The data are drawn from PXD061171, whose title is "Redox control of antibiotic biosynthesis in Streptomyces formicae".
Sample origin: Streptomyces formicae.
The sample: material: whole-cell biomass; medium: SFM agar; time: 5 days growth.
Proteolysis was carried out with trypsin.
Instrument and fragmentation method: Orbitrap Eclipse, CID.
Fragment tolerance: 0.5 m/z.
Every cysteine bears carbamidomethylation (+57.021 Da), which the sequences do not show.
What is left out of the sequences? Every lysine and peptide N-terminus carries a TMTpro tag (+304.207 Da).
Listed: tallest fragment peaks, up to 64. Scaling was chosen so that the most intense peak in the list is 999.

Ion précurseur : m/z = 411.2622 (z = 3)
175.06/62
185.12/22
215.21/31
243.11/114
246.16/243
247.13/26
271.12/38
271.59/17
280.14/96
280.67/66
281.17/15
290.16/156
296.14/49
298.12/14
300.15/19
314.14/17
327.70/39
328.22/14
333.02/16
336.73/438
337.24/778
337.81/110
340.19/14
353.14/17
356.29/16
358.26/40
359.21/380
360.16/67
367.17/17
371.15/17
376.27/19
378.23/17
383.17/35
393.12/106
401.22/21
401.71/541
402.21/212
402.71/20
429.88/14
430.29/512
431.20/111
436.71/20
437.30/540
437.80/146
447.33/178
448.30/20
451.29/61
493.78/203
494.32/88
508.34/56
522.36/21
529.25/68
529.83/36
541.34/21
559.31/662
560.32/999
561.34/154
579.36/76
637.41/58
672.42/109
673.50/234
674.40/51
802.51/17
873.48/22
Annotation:
| m/z | ion |
|---|---|
| 175.06 | y1 +R |
| 246.16 | y2 +A |
| 359.21 | y3 +L |
| 430.29 | y4 +A |
| 559.31 | y5 +E |
| 280.14 | y5^2 |
| 672.42 | y6 +L |
| 336.73 | y6^2 |
| 447.33 | b2 +AA |
| 560.32 | b3 +I |
| 673.50 | b4 +L |
| 802.51 | b5 +E |
| 401.71 | b5^2 |
| 873.48 | b6 +A |
| 437.30 | b6^2 |
| 493.78 | b7^2 +L |
| 529.25 | b8^2 +A |
| 541.34 | y5-H2O |
| 271.12 | y5-H2O^2 |
| 393.12 | y7^2 or b5-H2O^2 |
| 360.16 | y3 isotope |
| 431.20 | y4 isotope |
| 448.30 | b2 isotope |
| 561.34 | b3 isotope |
| 674.40 | b4 isotope |
Peptide call: AAILEALAR
Assignment confidence: 99%
Modifications: only the fixed ones
Elemental formula: C49[13C]7H99N13[15N]2O15
Mass error: +2.2 ppm
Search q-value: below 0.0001
Precursor neutral mass: 1230.765 Da
Stretches of unproven order: A1-A2